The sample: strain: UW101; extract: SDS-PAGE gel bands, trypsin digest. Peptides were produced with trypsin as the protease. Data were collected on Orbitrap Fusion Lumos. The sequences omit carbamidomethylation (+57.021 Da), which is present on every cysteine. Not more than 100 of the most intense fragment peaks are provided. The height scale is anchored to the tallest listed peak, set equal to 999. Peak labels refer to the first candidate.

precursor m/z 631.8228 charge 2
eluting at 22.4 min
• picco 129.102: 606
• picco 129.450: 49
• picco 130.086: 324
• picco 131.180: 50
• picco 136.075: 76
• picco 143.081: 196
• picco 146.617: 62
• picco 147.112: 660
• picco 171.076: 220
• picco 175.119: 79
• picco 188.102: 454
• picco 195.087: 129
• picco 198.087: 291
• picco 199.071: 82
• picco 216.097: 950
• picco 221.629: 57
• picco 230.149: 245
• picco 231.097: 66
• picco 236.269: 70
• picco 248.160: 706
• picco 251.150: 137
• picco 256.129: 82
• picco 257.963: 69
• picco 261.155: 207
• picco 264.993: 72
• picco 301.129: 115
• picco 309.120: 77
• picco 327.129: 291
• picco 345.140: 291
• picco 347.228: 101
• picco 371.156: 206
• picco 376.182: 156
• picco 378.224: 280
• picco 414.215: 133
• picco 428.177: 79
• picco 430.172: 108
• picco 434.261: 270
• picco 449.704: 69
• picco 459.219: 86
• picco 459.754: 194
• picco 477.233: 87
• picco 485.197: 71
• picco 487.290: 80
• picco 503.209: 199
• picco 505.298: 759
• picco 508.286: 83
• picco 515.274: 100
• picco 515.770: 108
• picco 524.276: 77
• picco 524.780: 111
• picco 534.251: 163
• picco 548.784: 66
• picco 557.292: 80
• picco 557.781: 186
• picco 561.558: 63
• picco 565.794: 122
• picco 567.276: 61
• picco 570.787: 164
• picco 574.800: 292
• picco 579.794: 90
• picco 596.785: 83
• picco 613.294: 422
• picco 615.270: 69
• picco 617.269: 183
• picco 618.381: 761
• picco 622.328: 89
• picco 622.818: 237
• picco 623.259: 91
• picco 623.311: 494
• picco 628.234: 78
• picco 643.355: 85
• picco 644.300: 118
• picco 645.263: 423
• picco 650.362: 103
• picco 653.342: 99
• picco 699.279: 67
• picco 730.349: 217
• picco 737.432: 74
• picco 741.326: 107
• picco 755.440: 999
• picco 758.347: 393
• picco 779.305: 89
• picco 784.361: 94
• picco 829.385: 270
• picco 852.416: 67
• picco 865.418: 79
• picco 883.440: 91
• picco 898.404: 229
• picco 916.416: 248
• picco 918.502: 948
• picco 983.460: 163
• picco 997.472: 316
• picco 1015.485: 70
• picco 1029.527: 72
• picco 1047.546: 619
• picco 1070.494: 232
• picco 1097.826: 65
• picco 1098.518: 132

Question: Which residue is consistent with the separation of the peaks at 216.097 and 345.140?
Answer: The observed gap, 129.043, agrees with the residue mass of glutamate (E), 129.043.

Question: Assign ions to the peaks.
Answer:
  755.440 y7
  216.097 b2
  918.502 y8
  618.381 y6
  505.298 y5
  248.160 y2
  147.112 y1
  1047.546 y9
  129.102 y1-H2O
  623.311 precursor-NH3²⁺
  188.102 a2
  645.263 b5
  758.347 b6
  130.086 y1-NH3
  997.472 b9-H2O
  574.800 y10²⁺
  198.087 b2-H2O
  327.129 b3-H2O
  345.140 b3
  378.224 y7²⁺
  434.261 y4
  829.385 b7
  916.416 b8
  230.149 y2-H2O
  622.818 precursor-H2O²⁺
  898.404 b8-H2O
  730.349 a6
  459.754 y8²⁺
  617.269 a5
  251.150 int(HI)
  414.215 int(YHI)
  1098.518 b10-H2O
  565.794 y10-H2O²⁺
  301.129 int(YH)
  430.172 int(EYH)
  741.326 b6-NH3
  347.228 y3
  515.274 y9-H2O²⁺
  199.071 b2-NH3
  487.290 y5-H2O
  628.234 b5-NH3
  524.276 y9²⁺
  136.075 imm. Y
  737.432 y7-H2O
  1029.527 y9-H2O
  1015.485 b9
  449.704 b8-H2O²⁺
  231.097 int(TE)

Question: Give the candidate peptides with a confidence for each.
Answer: {"NTEYHIASVTK": "99%"}
Another precursor seems to contribute: GHSMSDAQLYR, 2+, precursor 632.79. Ions: y1 175.119, b2 195.087, y5 650.362, y7 852.416, y8 983.460, y9 1070.494